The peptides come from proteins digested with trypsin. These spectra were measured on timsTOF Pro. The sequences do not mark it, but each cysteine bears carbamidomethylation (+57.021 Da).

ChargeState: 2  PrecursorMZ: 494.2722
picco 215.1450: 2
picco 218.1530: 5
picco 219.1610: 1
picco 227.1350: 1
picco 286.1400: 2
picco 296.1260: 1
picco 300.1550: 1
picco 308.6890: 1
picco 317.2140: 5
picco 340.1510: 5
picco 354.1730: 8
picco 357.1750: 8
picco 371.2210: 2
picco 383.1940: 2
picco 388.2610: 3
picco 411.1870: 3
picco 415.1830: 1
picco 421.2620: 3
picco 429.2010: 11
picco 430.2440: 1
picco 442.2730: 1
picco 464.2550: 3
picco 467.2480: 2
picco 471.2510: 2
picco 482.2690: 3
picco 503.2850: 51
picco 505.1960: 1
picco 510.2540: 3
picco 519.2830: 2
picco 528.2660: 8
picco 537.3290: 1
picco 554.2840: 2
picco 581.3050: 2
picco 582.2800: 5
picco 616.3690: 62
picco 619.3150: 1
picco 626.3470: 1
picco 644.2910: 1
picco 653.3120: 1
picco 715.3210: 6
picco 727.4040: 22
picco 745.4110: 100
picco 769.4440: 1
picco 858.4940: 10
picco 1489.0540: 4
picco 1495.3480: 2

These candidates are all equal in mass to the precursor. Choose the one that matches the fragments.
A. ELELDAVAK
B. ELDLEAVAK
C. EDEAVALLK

Final answer: A, ELELDAVAK. The matched b and y ions number 8 for A, 6 for B and 1 for C.

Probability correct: 99%
Fragment assignments: 218.1530 is y2+ | 286.1400 is DAV internal | 300.1550 is LDA internal | 308.6890 is y6++ | 317.2140 is y3+ | 354.1730 is b3-H2O+ | 388.2610 is y4+ | 429.2010 is ELDA internal | 467.2480 is b4-H2O+ | 503.2850 is y5+ | 582.2800 is b5-H2O+ | 616.3690 is y6+ | 653.3120 is b6-H2O+ | 727.4040 is y7-H2O+ | 745.4110 is y7+ | 858.4940 is y8+